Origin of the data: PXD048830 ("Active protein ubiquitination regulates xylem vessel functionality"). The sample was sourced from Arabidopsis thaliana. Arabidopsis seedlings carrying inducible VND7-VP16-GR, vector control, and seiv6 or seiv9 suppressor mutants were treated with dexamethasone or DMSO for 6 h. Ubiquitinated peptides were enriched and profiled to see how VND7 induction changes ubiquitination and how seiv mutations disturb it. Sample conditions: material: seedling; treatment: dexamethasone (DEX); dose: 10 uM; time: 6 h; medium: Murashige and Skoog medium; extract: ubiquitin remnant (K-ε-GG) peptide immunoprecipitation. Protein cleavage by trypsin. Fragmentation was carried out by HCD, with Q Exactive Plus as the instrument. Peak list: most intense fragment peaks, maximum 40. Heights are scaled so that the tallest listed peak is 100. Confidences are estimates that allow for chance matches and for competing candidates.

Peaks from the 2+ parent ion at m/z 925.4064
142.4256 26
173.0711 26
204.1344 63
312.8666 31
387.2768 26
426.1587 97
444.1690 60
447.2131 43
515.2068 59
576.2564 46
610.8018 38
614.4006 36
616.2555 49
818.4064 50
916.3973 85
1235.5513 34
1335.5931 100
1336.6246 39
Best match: [Gln->pyro-Glu]-QTSSGATDSDVK[GG]ENEGK (probable, 90%)
PTMs: cyclisation to pyroglutamate on the N-terminus and a diglycine remnant of ubiquitin on K12; Calculated monoisotopic mass: 1848.7973 Da; Share of listed intensity explained: 72%; Bonds covered: 7 of 16; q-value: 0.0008; Measured neutral mass: 1848.798 Da
Interpreted peaks: y2 (204.1344), b5-H2O (426.1587), b5 (444.1690), y4 (447.2131), b6 (515.2068), y5 (576.2564), b7 (616.2555), y6 (818.4064), prec-H2O²⁺ (916.3973), y11 (1335.5931)